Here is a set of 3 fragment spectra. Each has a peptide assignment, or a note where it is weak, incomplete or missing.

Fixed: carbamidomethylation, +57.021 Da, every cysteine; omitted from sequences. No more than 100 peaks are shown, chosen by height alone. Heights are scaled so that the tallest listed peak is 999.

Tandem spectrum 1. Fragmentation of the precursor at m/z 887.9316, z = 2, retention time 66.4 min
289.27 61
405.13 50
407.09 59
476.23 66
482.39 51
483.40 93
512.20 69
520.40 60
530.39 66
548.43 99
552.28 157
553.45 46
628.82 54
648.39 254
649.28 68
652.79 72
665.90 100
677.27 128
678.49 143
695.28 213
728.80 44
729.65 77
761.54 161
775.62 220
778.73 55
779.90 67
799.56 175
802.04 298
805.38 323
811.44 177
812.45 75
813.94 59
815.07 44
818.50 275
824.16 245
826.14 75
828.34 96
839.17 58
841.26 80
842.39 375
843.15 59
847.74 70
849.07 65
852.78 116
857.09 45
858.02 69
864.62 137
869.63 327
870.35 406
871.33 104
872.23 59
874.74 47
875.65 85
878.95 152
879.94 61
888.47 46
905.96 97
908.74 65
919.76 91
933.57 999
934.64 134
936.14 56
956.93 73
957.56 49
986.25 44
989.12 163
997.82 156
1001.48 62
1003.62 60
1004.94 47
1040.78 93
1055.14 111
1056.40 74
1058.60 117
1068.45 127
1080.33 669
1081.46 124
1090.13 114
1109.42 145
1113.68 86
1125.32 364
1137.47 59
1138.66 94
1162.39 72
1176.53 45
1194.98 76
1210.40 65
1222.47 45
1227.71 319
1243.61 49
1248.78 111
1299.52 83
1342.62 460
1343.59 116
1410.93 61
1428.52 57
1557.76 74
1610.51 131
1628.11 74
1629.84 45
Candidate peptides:
1. ATFLDFFN[+0.9840]GLGDESIK	99%
Modifications: deamidation on N8
Matched intensity: 41%
Annotation: 476.23 is y4, 520.40 is a5, 530.39 is b5-H2O, 548.43 is b5, 648.39 is y6, 649.28 is y6 iso1, 677.27 is b6-H2O, 695.28 is b6, 761.54 is y7, 802.04 is y14(2+), 818.50 is y8, 842.39 is b7, 852.78 is y15(2+), 878.95 is precursor-H2O(2+), 933.57 is y9, 934.64 is y9 iso1, 957.56 is b8, 1080.33 is y10, 1081.46 is y10 iso1, 1227.71 is y11, 1299.52 is b12, 1342.62 is y12, 1343.59 is y12 iso1, 1428.52 is b13

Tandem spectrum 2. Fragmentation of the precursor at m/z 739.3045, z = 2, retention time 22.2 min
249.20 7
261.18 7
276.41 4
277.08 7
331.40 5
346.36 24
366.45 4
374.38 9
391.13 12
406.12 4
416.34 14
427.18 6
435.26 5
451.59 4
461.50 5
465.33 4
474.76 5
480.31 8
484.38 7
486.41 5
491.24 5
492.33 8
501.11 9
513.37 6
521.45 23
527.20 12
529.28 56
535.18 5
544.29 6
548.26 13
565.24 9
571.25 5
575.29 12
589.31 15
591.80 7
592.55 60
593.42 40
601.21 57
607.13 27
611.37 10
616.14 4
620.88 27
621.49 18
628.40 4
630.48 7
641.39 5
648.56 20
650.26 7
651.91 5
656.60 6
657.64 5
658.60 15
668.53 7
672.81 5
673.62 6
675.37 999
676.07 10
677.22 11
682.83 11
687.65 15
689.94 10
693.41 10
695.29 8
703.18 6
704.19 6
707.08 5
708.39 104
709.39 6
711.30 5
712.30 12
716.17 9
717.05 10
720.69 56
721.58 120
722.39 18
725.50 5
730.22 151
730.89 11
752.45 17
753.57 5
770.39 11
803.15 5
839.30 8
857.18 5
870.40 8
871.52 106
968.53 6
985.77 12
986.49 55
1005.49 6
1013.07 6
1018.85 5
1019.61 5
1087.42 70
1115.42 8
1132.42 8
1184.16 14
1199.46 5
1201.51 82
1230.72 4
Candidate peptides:
1. LYNTDYSCN[+0.9840]GNR	90%
2. LYNTDYSCNGN[+0.9840]R	5%
Modifications: deamidation on N9
Matched intensity: 26%
Annotation, taking the likeliest candidate: 346.36 is y3, 592.55 is y10-H2O(2+), 601.21 is y10(2+), 708.39 is y6, 709.39 is y6 iso1, 730.22 is precursor-H2O(2+), 871.52 is y7, 986.49 is y8, 1087.42 is y9, 1201.51 is y10

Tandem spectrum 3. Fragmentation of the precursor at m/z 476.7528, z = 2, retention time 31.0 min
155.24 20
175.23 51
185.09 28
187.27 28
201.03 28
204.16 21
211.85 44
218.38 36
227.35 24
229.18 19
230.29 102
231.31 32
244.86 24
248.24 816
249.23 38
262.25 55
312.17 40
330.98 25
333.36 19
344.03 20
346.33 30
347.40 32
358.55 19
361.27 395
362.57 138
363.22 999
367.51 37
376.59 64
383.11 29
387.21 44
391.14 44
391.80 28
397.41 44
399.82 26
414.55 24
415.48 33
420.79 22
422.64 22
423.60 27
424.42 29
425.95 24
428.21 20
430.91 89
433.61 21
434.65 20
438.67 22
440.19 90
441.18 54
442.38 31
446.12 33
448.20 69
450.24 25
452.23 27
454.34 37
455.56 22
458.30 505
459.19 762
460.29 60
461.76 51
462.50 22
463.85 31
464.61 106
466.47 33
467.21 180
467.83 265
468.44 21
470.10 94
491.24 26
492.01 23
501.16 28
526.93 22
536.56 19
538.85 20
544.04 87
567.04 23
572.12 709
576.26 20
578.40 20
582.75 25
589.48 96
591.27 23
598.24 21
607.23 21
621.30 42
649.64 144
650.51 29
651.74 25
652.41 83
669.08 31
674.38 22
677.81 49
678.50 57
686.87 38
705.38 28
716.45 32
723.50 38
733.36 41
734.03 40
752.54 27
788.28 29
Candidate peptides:
1. EAYLLN[+0.9840]TK	80%
2. another sequence or form	20%
Annotation: 248.24 is y2, 363.22 is y3, 459.19 is b4-H2O, 460.29 is b4-H2O iso1, 467.83 is precursor-H2O(2+), 589.48 is y5, 705.38 is b6, 752.54 is y6

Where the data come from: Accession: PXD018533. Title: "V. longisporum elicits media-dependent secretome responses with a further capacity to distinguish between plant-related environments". The specimen is from Verticillium longisporum. The peptides come from proteins digested with trypsin. Instrument: LTQ Orbitrap Velos; fragmentation: CID. The fragment scans are low resolution (about ±0.5 m/z).